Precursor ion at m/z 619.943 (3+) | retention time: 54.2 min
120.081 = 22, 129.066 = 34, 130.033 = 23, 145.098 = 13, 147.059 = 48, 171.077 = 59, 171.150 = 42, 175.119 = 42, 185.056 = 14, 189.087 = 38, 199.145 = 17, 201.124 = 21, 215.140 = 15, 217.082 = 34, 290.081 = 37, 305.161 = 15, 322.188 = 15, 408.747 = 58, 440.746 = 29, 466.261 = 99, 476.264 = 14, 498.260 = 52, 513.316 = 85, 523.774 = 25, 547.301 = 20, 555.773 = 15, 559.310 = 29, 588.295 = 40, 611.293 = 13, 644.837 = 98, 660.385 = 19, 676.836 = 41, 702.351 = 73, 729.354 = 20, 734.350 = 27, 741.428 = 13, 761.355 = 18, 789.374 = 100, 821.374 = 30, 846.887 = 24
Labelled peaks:
- 175.119: y1
- 322.188: y2
- 611.293: y5
- 440.746: y7++
- 498.260: y8++
- 555.773: y9++
- 676.836: y11++
- 734.350: y12++
- 821.374: y13++
- 217.082: b2
- 305.161: y2-NH3
- 476.264: y4-CH4SO
- 547.301: y5-CH4SO
- 660.385: y6-CH4SO
- 408.747: y7-CH4SO++
- 466.261: y8-CH4SO++
- 523.774: y9-CH4SO++
- 644.837: y11-CH4SO++
- 702.351: y12-CH4SO++
- 789.374: y13-CH4SO++
- 189.087: a2
- 120.081: immonium F
Assignment: TDC[+71.0371]DIEDDRLAAM[+15.9949]FR
Match confidence: high

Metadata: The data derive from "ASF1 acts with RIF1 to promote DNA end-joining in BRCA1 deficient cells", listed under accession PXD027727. The sample was sourced from Homo sapiens. Experimental condition: strain: HEK293T; material: cells; genotype: SFB tag knock-in at endogenous RIF1 N-terminus; treatment: bait: SFB-RIF1; extract: soluble fraction, tandem affinity purification. Protease for the digest: trypsin. Run on Q Exactive HF, fragmented with HCD.